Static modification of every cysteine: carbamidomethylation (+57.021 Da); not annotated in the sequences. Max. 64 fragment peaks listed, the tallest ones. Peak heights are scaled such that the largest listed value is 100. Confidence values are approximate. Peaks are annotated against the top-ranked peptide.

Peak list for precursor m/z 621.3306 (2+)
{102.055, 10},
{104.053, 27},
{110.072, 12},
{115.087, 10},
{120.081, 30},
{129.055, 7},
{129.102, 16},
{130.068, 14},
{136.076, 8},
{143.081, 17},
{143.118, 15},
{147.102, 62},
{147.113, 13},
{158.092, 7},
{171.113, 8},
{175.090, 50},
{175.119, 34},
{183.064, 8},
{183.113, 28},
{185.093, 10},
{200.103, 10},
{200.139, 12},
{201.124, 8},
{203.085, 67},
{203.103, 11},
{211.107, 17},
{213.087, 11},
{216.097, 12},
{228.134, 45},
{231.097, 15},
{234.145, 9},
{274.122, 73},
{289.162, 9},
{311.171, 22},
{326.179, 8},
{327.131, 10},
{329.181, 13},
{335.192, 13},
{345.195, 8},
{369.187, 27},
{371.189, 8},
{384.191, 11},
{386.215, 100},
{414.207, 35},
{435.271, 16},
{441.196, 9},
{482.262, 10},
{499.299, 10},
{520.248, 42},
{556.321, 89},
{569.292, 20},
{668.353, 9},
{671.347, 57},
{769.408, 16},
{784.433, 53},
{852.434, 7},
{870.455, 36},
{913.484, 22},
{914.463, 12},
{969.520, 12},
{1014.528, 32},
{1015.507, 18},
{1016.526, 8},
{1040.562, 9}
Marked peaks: imm(E) at 102.06 | y1-NH3 at 158.09 | y1 at 175.12 | a2 at 200.14 | b2-NH3 at 211.11 | b2 at 228.13 | y3 at 289.16 | b3-H2O at 311.17 | b3 at 329.18 | y4-NH3 at 369.19 | y4 at 386.22 | b4-NH3 at 441.20 | y5 at 499.30 | y6 at 556.32 | y7 at 671.35 | y8 at 784.43 | y10 at 1014.53
Best match: LNTELN(deam)GLPGGR
Confidence: 99%
Elemental formula: C52H88N16O19; Theoretical neutral mass: 1240.6412 Da; Cleavages seen: 9 of 11; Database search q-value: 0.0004; From protein: Uncharacterized protein (CHLRE_09g389150v5, A0A2K3DDM6); Organism: Chlamydomonas reinhardtii; Observed mass: 1240.647 Da; Stretches of unproven order: L1-N2

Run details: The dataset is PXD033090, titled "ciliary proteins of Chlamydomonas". organism=Chlamydomonas reinhardtii. The sample: strain: 21gr (CC-1690, mt+); genotype: wild type; material: cilia. Digestion of the proteins employed trypsin. Fragmentation: HCD; instrument: Q Exactive HF.